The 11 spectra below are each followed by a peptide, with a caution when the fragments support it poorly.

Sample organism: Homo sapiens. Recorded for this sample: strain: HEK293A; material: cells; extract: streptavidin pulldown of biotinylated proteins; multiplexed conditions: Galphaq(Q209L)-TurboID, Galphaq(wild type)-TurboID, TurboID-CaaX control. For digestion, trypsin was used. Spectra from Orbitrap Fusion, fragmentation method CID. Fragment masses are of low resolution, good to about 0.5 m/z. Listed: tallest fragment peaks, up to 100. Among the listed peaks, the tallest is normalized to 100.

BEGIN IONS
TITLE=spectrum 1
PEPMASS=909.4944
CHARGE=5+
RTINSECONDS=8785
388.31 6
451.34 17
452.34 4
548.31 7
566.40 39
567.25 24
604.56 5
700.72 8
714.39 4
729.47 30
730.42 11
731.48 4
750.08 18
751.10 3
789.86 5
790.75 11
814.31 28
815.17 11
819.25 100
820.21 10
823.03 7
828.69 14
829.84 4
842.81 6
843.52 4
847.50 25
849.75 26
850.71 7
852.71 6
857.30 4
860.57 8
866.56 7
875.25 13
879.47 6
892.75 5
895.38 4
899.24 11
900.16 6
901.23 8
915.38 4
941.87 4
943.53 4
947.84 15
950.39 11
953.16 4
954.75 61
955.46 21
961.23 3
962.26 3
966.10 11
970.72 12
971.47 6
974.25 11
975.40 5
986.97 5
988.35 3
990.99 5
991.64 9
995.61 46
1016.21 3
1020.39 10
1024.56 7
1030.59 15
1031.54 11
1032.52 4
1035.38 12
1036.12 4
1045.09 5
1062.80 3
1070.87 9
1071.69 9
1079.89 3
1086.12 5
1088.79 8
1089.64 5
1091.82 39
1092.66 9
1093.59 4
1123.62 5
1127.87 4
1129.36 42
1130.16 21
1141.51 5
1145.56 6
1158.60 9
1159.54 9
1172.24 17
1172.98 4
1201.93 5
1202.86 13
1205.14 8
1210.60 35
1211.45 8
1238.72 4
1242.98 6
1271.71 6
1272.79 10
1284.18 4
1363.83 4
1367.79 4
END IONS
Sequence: (+304.21)-LASYLDK(+304.21)VQALEEANN(+0.98)DLENK(+304.21)IQDWYDK(+304.21)
Chance of being right: 35%
Runners-up: (+304.21)-LASYLDK(+304.21)VQALEEAN(+0.98)NDLENK(+304.21)IQDWYDK(+304.21) (prob. 20%); (+304.21)-LASYLDK(+304.21)VQALEEANNDLEN(+0.98)K(+304.21)IQDWYDK(+304.21) (prob. 10%); (+304.21)-LASYLDK(+304.21)VQALEEANNDLENK(+304.21)IQDWYDK(+304.21) selected as M+1 (prob. 10%)
Peak labels for the leading candidate:
ion	m/z
y1 +K(+304.21)	451.34
y2 +D	566.40
y3 +Y	729.47
y5 +DW	1030.59
y6 +Q	1158.60
y7 +I	1271.71
y10²⁺ +ENK(+304.21)	974.25
y14²⁺	1202.86
b7²⁺	700.72
b8²⁺ +V	750.08
b9²⁺ +Q	814.31
b10²⁺ +A	849.75
b12²⁺ +LE	970.72
b13²⁺ +E	1035.38
b14²⁺ +A	1070.87
b15²⁺ +N	1127.87
b19²⁺	1363.83
b21³⁺ +NK(+304.21)	1091.82
b22³⁺ +I	1129.36
b23³⁺ +Q	1172.24
b24³⁺ +D	1210.60
b25³⁺ +W	1272.79
y1+i	452.34
y3+i	730.42
y5+i	1031.54

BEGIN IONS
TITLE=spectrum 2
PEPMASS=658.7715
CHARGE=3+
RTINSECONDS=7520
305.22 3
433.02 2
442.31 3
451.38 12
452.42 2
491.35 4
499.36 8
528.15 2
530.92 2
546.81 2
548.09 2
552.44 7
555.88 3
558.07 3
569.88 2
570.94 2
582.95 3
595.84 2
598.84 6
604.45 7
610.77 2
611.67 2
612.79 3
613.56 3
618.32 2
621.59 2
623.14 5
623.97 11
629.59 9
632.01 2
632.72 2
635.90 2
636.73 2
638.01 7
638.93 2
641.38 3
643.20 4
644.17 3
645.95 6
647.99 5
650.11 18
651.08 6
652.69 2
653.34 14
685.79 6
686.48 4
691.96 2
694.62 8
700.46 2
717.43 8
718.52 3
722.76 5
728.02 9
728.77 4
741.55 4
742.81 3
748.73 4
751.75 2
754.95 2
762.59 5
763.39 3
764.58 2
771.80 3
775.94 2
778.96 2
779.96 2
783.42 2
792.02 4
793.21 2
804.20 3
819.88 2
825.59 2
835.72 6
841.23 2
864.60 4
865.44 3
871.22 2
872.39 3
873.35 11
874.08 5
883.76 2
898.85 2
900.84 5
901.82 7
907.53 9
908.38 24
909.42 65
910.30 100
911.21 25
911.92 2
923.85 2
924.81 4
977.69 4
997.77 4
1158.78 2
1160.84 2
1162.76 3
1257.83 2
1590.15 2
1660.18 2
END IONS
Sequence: (+304.21)-SVILFLNK(+304.21)K(+304.21)
Chance of being right: 90%
Cleavage: one end was not made by the enzyme
Peak labels:
ion	m/z
y1 +K(+304.21)	451.38
y2 +K(+304.21)	883.76
y3 +N	997.77
y4²⁺ +L	555.88
y5 +F	1257.83
y5²⁺	629.59
y7²⁺ +IL	742.81
y8²⁺ +V	792.02
b2 +(+304.21)-SV	491.35
b3 +I	604.45
b4 +L	717.43
b5 +F	864.60
b5²⁺	433.02
b6 +L	977.69
b8²⁺ +NK(+304.21)	762.59
y1+i	452.42
b4+i	718.52

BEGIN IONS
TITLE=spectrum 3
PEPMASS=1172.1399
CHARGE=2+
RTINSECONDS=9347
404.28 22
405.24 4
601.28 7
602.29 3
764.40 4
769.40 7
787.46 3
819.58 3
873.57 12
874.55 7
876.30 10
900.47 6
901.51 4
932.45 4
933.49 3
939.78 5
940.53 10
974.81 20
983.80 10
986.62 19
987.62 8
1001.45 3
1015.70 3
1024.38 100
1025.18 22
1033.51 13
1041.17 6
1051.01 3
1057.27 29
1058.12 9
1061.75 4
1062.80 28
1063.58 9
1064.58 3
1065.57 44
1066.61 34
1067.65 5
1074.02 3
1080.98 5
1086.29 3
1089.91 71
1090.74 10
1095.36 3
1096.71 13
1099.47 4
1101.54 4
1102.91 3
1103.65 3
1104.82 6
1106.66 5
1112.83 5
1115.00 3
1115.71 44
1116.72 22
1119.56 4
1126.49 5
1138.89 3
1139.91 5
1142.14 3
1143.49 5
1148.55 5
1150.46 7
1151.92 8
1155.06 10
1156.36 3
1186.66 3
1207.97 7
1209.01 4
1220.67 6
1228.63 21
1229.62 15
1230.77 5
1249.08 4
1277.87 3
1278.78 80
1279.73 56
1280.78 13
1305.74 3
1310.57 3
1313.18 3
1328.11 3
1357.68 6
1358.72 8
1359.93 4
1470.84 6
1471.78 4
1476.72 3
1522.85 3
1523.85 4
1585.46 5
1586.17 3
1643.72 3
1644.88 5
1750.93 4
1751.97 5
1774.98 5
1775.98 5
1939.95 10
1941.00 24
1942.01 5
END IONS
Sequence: (+304.21)-VPTTGIIEYPFDLQSVIF
Chance of being right: 90%
Protein: Guanine nucleotide-binding protein G(q) subunit alpha (GNAQ, P50148) | Cleavage: one end was not made by the enzyme
Peak labels:
ion	m/z
y9	1065.57
y10 +Y	1228.63
y11 +E	1357.68
y12 +I	1470.84
y17	1939.95
b1 +(+304.21)-V	404.28
b6	873.57
b7 +I	986.62
b8 +E	1115.71
b9 +Y	1278.78
b11 +PF	1522.85
b13 +DL	1750.93
b10-NH3	1358.72
b1+i	405.24
b6+i	874.55
b7+i	987.62
y9+i	1066.61
b8+i	1116.72
y10+i	1229.62
b9+i	1279.73
y12+i	1471.78

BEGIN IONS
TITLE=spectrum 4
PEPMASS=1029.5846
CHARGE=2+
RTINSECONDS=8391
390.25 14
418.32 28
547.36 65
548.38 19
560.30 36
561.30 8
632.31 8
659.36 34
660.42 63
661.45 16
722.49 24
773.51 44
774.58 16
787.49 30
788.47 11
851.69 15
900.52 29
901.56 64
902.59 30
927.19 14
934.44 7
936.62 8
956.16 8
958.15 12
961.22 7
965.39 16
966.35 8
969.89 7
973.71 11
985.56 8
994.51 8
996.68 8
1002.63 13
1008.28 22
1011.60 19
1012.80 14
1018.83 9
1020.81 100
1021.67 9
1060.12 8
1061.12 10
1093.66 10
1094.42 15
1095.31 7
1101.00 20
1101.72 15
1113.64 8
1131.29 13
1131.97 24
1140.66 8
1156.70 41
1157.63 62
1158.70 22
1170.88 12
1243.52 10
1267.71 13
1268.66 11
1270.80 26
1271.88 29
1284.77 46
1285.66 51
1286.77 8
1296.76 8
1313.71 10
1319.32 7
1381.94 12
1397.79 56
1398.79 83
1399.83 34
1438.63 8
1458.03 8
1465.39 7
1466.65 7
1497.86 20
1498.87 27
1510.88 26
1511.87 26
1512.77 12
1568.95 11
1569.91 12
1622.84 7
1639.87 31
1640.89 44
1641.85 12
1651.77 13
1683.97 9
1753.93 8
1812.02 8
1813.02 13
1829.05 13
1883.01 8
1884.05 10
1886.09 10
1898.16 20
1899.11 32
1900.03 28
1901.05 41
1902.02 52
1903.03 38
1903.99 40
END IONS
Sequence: (+304.21)-LEILQQQ(+0.98)LQVANEAR
Chance of being right: 45%
Runners-up: (+304.21)-LEILQQ(+0.98)QLQVANEAR (prob. 30%); (+304.21)-LEILQQQLQVANEAR selected as M+1 (prob. 10%); (+304.21)-LEILQ(+0.98)QQLQVANEAR (prob. 10%)
Protein: Nuclear mitotic apparatus protein 1 (NUMA1, Q14980)
Peak labels for the leading candidate:
ion	m/z
y5	560.30
y6 +V	659.36
y7 +Q	787.49
y8 +L	900.52
y10 +QQ(+0.98)	1157.63
y11 +Q	1285.66
y12 +L	1398.79
y13 +I	1511.87
y14 +E	1640.89
b1 +(+304.21)-L	418.32
b2 +E	547.36
b3 +I	660.42
b4 +L	773.51
b5 +Q	901.56
b8 +QQ(+0.98)L	1271.88
b10 +QV	1498.87
b11 +A	1569.91
b12 +N	1683.97
b13 +E	1813.02
y11-H2O	1267.71
y14-H2O	1622.84
b6-H2O	1011.60
b7-H2O	1140.66
a1	390.25
a3	632.31
p-H2O²⁺	1020.81
b2+i	548.38
y5+i	561.30
b3+i	661.45
b4+i	774.58
y7+i	788.47
b5+i	902.59
y11+i	1286.77
y13+i	1512.77
y14+i	1641.85

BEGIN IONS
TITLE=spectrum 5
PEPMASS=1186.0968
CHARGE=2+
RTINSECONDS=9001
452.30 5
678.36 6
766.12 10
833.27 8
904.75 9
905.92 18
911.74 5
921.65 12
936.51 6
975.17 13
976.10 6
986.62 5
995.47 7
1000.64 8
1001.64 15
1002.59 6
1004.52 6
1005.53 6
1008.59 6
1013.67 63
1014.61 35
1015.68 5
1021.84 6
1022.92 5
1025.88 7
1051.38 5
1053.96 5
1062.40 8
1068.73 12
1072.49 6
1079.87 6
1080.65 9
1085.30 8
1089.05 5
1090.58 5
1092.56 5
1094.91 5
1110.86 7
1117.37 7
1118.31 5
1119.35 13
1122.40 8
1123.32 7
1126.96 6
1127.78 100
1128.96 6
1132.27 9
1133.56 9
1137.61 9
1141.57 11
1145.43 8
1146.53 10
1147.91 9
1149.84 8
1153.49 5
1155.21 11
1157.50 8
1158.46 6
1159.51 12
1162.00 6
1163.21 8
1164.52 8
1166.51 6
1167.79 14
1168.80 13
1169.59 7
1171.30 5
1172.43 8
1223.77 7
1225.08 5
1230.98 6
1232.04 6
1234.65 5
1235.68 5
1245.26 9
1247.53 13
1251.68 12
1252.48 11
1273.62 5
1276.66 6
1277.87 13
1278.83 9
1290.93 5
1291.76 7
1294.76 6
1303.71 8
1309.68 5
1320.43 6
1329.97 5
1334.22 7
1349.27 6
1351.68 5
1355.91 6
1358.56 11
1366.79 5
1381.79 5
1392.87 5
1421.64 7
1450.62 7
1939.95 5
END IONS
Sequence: (+304.21)-FIIGSVSEDNSEDEISNLV
Chance of being right: 90%
Protein: Acetyl-CoA carboxylase 1 (ACACA, Q13085) | Cleavage: one end was not made by the enzyme
Peak labels:
ion	m/z
y9	1005.53
y10 +N	1119.35
y13 +SED	1450.62
b1 +(+304.21)-F	452.30
b3 +II	678.36
b6 +GSV	921.65
b7 +S	1008.59
b8 +E	1137.61
b10 +DN	1366.79
b15	1939.95

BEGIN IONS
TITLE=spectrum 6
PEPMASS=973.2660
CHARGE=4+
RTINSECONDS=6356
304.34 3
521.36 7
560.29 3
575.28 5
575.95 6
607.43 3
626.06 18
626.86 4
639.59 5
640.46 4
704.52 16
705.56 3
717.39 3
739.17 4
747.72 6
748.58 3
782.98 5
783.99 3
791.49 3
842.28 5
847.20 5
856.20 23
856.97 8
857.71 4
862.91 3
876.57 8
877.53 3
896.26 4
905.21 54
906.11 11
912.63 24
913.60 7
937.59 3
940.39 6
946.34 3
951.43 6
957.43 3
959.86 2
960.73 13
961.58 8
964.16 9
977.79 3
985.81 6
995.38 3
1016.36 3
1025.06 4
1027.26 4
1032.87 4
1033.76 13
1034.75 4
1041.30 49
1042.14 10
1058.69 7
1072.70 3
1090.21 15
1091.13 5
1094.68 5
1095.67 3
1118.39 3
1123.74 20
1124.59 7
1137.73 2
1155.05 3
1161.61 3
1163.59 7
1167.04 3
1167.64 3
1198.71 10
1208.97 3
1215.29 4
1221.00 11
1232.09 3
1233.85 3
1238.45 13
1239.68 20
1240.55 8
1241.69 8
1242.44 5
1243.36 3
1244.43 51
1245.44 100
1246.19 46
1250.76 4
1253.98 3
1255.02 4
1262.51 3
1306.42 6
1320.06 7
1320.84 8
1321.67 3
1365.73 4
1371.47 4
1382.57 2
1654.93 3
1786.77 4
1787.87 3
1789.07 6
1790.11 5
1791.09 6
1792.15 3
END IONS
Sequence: (+304.21)-SEPVK(+304.21)EESSELEQPFAQDTSSVGPDRK(+304.21) selected as M+1
Chance of being right: 85%
Peak labels:
ion	m/z
y2 +RK(+304.21)	607.43
y5 +GPD	876.57
y9²⁺	626.06
y10 +D	1365.73
y14²⁺	905.21
y16²⁺ +EQ	1033.76
y17²⁺ +L	1090.21
y20²⁺ +SSE	1241.69
y25³⁺	1123.74
b2 +(+304.21)-SE	521.36
b4 +PV	717.39
b10²⁺	856.20
b11²⁺ +L	912.63
b13²⁺ +EQ	1041.30
b7²⁺ or y3-H2O	704.52
y5+i	877.53

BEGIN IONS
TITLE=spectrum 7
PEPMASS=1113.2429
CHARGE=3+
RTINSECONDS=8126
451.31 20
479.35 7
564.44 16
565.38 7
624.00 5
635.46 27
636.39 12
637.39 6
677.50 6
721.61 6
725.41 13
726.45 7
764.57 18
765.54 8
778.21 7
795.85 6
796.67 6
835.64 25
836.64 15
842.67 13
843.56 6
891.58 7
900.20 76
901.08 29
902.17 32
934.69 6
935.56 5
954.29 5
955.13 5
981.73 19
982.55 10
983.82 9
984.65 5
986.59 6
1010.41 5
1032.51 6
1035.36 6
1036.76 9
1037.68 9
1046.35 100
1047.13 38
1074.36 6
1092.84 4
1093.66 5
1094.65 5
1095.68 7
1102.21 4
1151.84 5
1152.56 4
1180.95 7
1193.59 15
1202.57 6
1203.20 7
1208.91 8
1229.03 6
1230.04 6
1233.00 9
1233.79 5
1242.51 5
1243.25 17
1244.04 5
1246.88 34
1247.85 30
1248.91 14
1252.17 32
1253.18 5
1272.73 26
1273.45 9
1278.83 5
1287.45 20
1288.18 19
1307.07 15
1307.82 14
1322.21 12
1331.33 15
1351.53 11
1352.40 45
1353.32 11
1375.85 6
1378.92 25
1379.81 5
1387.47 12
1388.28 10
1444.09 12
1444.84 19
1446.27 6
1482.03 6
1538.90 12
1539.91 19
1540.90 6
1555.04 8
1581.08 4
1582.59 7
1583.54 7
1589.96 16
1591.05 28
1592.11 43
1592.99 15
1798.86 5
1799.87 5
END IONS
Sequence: (+304.21)-AAYDREESTN(+0.98)LEDYEPNTVASLLK(+304.21)
Chance of being right: 85%
Protein: RalA-binding protein 1 (RALBP1, Q15311)
Peak labels:
ion	m/z
y1 +K(+304.21)	451.31
y2 +L	564.44
y3 +L	677.50
y4 +S	764.57
y5 +A	835.64
y6 +V	934.69
y9 +PNT	1246.88
y9²⁺	624.00
y10 +E	1375.85
y11 +Y	1538.90
y20²⁺	1307.07
y22²⁺ +YD	1446.27
b4	725.41
b13²⁺	900.20
b15²⁺ +YE	1046.35
b18²⁺ +PNT	1202.57
b19²⁺ +V	1252.17
b20²⁺ +A	1287.45
b21²⁺ +S	1331.33
b23²⁺ +LL	1444.09
b18-H2O²⁺	1193.59
b19-H2O²⁺	1243.25
b21-H2O²⁺	1322.21
b22-H2O²⁺	1378.92
y2+i	565.38
b4+i	726.45
y4+i	765.54
y5+i	836.64
y9+i	1247.85

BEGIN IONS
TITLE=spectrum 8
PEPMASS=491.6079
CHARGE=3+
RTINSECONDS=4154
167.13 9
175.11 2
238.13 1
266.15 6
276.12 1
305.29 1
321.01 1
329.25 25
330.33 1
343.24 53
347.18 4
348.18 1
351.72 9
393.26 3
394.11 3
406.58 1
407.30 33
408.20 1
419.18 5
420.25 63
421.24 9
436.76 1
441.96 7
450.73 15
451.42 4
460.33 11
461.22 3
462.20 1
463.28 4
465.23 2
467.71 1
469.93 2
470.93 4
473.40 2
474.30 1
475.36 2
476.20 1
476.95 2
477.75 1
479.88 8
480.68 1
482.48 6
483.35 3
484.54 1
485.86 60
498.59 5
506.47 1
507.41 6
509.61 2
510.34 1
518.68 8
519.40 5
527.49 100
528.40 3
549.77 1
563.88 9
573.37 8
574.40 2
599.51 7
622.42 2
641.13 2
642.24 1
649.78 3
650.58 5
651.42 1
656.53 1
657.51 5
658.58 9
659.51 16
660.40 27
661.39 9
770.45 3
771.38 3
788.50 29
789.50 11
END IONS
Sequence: (+304.21)-DAH(+57.02)QSLLATR
Chance of being right: 55%
Runners-up: (+304.21)-D(+57.02)AHQSLLATR (prob. 15%)
Peak labels for the leading candidate:
ion	m/z
y3 +ATR	347.18
y4 +L	460.33
y5 +L	573.37
y6 +S	660.40
y7 +Q	788.50
y9²⁺ +AH(+57.02)	527.49
b1 +(+304.21)-D	420.25
b3²⁺ +AH(+57.02)	343.24
b4²⁺ +Q	407.30
b5²⁺ +S	450.73
b6²⁺ +L	507.41
b7²⁺ +L	563.88
b8²⁺ +A	599.51
b9²⁺ +T	649.78
y3-H2O	329.25
y7-H2O	770.45
a2	463.28
p-H2O³⁺	485.86
b1+i	421.24
y4+i	461.22
y5+i	574.40
y6+i	661.39
y7+i	789.50

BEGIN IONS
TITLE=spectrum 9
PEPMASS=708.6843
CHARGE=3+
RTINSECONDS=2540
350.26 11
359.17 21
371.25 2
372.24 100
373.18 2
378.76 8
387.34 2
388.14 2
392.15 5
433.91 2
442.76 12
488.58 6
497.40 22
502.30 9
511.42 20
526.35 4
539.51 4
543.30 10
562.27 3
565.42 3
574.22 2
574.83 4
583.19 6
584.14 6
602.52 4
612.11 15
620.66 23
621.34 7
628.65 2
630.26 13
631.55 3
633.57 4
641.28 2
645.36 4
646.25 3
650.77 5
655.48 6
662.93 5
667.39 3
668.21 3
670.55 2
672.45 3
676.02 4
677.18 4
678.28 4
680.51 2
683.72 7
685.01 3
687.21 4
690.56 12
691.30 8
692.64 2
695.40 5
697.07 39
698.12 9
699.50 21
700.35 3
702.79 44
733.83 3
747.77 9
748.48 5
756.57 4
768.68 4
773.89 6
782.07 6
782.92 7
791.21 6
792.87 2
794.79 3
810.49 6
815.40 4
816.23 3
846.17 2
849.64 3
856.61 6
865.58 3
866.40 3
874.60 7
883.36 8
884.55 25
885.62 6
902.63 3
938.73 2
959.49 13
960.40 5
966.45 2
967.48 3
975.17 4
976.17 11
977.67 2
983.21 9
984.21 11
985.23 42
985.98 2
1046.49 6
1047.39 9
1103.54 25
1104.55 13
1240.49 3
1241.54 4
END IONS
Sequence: (+304.21)-SLGHGQHGSGSGQSPSPSR
Chance of being right: 99%
Protein: Hornerin (HRNR, Q86YZ3) | Cleavage: one end was not made by the enzyme
Peak labels:
ion	m/z
y3 +PSR	359.17
y5 +PS	543.30
y6 +S	630.26
y8 +GQ	815.40
y10 +GS	959.49
y11 +S	1046.49
y12 +G	1103.54
y13²⁺ +H	620.66
b4	699.50
b4²⁺	350.26
b5²⁺ +G	378.76
b6 +Q	884.55
b7²⁺ +H	511.42
b13²⁺	747.77
b16²⁺ +SPS	883.36
b6²⁺ or y9-H2O²⁺	442.76
b10²⁺ or y13-H2O²⁺	612.11
p-H2O³⁺	702.79
b4+i	700.35
b6+i	885.62
y10+i	960.40
y12+i	1104.55

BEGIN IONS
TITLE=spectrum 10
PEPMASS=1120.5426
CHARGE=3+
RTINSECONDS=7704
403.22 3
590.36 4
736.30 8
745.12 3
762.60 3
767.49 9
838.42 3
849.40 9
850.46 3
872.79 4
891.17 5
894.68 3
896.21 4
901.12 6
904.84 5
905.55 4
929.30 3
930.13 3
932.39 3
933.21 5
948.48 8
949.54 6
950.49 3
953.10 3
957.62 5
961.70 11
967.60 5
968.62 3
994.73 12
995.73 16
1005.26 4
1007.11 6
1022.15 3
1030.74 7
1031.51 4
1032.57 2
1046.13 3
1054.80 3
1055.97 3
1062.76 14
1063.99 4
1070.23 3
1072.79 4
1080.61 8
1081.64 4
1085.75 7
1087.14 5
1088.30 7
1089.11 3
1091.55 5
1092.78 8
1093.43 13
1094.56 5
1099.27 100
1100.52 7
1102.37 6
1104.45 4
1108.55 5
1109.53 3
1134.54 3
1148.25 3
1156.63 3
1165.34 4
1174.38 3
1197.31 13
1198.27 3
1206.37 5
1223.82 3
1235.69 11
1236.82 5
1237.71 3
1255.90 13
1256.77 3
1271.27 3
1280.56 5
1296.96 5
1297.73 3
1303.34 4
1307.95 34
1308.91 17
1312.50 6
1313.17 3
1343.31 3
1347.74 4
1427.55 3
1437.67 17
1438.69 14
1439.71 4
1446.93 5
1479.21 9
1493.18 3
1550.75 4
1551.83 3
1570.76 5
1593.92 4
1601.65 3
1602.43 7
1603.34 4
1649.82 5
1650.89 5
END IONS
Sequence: (+304.21)-ALYDAELSQM(+15.99)QTHISDTSVVLSMDNNR selected as M+1
Chance of being right: 50%
Runners-up: (+304.21)-ALYDAELSQ(+0.98)M(+15.99)QTHISDTSVVLSMDNNR (prob. 20%); (+304.21)-ALYDAELSQM(+15.99)Q(+0.98)THISDTSVVLSMDNNR (prob. 10%)
Peak labels for the leading candidate:
ion	m/z
y3 +NNR	403.22
y6 +SMD	736.30
y7 +L	849.40
y8 +V	948.48
y10 +SV	1134.54
y11 +T	1235.69
y13 +SD	1437.67
y14 +I	1550.75
b4	767.49
b5 +A	838.42
b6 +E	967.60
b7 +L	1080.61
b11	1570.76
b14²⁺ +THI	961.70
b16²⁺ +SD	1062.76
b18²⁺ +TS	1156.63
b20²⁺ +VV	1255.90
b24²⁺	1479.21
y7+i	850.46
b6+i	968.62
b7+i	1081.64
y11+i	1236.82
y13+i	1438.69
y14+i	1551.83

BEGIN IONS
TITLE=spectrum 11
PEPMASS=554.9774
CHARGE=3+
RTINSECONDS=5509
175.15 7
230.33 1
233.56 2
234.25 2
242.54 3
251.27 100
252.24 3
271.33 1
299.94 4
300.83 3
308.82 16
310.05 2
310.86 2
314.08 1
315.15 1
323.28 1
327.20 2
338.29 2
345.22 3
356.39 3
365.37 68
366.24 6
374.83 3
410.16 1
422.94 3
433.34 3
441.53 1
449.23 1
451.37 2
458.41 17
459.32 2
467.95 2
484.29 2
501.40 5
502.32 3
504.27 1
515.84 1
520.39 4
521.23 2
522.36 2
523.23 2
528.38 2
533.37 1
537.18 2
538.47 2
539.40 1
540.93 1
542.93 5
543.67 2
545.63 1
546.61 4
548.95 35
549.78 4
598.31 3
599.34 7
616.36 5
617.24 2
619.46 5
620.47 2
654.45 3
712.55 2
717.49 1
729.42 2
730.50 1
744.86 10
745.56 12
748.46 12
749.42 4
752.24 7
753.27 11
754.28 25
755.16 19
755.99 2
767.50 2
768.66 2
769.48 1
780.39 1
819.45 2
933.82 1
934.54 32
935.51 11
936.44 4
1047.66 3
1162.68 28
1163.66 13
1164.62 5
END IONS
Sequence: (+304.21)-QSVEADIN(+0.98)GLRR
Chance of being right: 90%
Peak labels:
ion	m/z
y1 +R	175.15
y4 +GLR	501.40
y4²⁺	251.27
y5²⁺ +N(+0.98)	308.82
y6 +I	729.42
y6²⁺	365.37
y7²⁺ +D	422.94
y8²⁺ +A	458.41
b1 +(+304.21)-Q	433.34
b2 +S	520.39
b3 +V	619.46
b4 +E	748.46
b6 +AD	934.54
b7 +I	1047.66
b8 +N(+0.98)	1162.68
b11²⁺ +GLR	744.86
y5-NH3	599.34
p-H2O³⁺	548.95
b2+i	521.23
b3+i	620.47
b4+i	749.42
b6+i	935.51
b8+i	1163.66